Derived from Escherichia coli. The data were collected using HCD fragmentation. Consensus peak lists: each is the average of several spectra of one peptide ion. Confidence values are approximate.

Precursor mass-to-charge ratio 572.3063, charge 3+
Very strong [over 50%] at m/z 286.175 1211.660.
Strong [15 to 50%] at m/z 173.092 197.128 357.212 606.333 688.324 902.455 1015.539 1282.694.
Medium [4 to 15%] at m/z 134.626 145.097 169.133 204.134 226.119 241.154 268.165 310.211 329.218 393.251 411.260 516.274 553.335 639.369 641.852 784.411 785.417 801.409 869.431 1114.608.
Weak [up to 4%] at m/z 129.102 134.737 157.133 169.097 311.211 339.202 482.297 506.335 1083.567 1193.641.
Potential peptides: {"M[+15.9949]TAIAPVITIDGPSGAGK": "very high"}
Mods: oxidation on M1; Calculated monoisotopic mass: 1713.8971 Da; Intensity explained: 88%; Bond coverage: 9 of 17; Species: Escherichia coli; Residues the ladder does not order: M1-I4, D11-G12, P13-A16, G17-K18
Fragment assignments:
- y2, 204.13
- y6, 516.27
- y8, 688.32
- y9, 801.41
- y10, 902.46
- y11, 1015.54
- y12, 1114.61
- y13, 1211.66
- y13++, 606.33
- y14, 1282.69
- y14++, 641.85
- y1-H2O, 129.10
- y13-H2O, 1193.64
- int TA-CO, 145.10
- int AP, 169.10
- int PV-CO, 169.13
- int TA, 173.09
- int PV, 197.13
- int APV, 268.17
- int TAI, 286.18
- int PVI, 310.21
- int TAIA, 357.21
- int PVIT, 411.26
- int PVITID, 639.37
- int PVI isotope, 311.21